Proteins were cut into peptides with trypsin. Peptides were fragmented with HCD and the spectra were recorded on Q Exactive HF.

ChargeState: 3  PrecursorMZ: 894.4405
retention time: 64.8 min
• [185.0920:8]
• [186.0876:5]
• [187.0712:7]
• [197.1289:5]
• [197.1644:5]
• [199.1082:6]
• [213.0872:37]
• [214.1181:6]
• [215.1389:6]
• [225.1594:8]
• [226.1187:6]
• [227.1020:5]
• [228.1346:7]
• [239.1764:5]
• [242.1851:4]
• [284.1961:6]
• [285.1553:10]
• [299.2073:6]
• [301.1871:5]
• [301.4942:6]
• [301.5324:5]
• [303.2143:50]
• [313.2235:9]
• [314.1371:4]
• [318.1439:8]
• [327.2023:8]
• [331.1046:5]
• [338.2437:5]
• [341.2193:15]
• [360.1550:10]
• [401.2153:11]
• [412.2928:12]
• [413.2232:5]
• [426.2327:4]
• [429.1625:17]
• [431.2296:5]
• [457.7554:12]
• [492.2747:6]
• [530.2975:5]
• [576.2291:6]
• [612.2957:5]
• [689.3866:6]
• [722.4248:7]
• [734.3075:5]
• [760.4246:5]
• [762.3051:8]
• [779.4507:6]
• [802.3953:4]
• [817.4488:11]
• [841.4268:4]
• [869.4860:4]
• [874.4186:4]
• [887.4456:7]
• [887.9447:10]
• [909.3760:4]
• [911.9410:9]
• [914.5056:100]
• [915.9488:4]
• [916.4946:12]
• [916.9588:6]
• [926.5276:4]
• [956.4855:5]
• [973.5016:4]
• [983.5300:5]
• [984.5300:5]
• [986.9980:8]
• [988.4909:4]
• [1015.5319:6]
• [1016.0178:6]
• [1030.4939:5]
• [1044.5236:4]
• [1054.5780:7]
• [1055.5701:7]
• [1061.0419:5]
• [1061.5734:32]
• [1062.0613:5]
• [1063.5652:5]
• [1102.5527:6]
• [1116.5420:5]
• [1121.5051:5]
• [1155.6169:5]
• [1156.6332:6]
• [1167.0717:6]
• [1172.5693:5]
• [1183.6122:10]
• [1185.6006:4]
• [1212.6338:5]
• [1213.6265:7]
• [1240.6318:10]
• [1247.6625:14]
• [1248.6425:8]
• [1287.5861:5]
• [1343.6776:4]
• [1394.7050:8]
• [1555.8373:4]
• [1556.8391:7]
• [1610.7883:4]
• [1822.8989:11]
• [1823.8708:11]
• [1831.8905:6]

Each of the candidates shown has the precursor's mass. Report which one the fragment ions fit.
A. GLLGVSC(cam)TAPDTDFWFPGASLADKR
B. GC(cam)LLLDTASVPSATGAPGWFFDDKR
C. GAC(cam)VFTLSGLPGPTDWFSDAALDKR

A; GLLGVSC(cam)TAPDTDFWFPGASLADKR. Matched b and y ions stand at 18 for A, 1 for B and 1 for C.

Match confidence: confident
Assignments: 226.12 [internal-PGA], 284.20 [b3], 303.21 [y2], 313.22 [a4], 341.22 [b4], 401.22 [y3-NH3], 426.23 [internal-PGASL], 429.16 [internal-PDTD], 457.76 [y9^2], 576.23 [internal-PDTDF], 689.39 [y6], 760.42 [y7], 762.31 [internal-PDTDFW], 817.45 [y8], 841.43 [b9-H2O], 911.94 [y16^2], 914.51 [y9], 956.49 [b10], 1061.57 [y10], 1121.51 [y20^2], 1172.57 [b12], 1247.66 [y11], 1287.59 [b13], 1394.71 [y12], 1610.79 [y14], 1822.90 [y16]